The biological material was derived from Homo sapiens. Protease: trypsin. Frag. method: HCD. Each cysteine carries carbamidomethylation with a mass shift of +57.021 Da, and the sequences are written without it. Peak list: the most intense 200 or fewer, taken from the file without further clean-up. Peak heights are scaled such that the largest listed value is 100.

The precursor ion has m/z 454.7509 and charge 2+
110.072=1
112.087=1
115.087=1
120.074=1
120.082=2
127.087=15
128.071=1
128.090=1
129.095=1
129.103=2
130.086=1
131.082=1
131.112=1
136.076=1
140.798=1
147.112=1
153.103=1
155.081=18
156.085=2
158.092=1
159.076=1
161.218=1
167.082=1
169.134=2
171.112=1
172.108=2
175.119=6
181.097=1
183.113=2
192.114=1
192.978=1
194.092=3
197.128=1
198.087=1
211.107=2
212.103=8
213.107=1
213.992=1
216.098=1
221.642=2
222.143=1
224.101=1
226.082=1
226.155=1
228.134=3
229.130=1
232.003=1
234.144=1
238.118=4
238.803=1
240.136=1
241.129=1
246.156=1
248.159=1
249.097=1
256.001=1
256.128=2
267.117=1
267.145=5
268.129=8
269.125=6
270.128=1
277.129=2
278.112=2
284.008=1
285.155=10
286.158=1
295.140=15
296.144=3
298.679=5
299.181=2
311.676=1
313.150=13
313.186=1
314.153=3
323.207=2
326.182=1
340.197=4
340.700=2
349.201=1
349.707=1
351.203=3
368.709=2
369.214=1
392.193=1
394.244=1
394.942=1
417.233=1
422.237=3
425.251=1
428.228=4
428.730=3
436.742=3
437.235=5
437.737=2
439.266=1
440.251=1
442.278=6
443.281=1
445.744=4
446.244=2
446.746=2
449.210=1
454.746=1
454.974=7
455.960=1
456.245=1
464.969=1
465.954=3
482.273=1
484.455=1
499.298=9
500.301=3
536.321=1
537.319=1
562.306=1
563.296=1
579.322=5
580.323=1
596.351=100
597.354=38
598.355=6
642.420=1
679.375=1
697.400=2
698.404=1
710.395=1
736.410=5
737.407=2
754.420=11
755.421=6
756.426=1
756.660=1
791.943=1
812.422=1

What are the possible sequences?
GPGTPGPVAR [0.99]

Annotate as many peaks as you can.
immonium R-NH3 = 112.087; a2+ = 127.087; a2+ isotope = 128.090; int GT-CO = 131.082; b2+ = 155.081; b2+ isotope = 156.085; y1-NH3+ = 158.092; int GT = 159.076; int PV-CO = 169.134; int VA = 171.112; y1+ = 175.119; b3-H2O+ = 194.092; int PV = 197.128; b3+ = 212.103; b3+ isotope = 213.107; y2-NH3+ = 229.130; int PGT-H2O = 238.118; y2+ = 246.156; int PGT = 256.128; a4+ = 285.155; a4+ isotope = 286.158; b4-H2O+ = 295.140; b4-H2O+ isotope = 296.144; y6++ = 298.679; y6++ isotope = 299.181; b4+ = 313.150; b4+ isotope = 314.153; y7-H2O++ = 340.197; y7-H2O++ isotope = 340.700; y7++ = 349.201; y7++ isotope = 349.707; int PGPV = 351.203; y8-H2O++ = 368.709; y8-H2O++ isotope = 369.214; b5-H2O+ = 392.193; y9-H2O++ = 417.233; int PGPVA = 422.237; y4-NH3+ = 425.251; y4+ = 442.278; y4+ isotope = 443.281; parent-H2O++ = 445.744; parent-H2O++ isotope = 446.244; parent-H2O++ 2nd isotope = 446.746; b6-H2O+ = 449.210; y5-NH3+ = 482.273; y5+ = 499.298; y5+ isotope = 500.301; y6-NH3+ = 579.322; y6-NH3+ isotope = 580.323; y6+ = 596.351; y6+ isotope = 597.354; y6+ 2nd isotope = 598.355; y7+ = 697.400; y7+ isotope = 698.404; y8-H2O+ = 736.410; y8-H2O+ isotope = 737.407; y8+ = 754.420; y8+ isotope = 755.421; y8+ 2nd isotope = 756.426

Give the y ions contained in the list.
y1, y2, y4, y5, y6, y7 and y8.

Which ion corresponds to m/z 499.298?
m/z 499.298 represents y5+, namely the last 5 residues (GPVAR), charge 1+.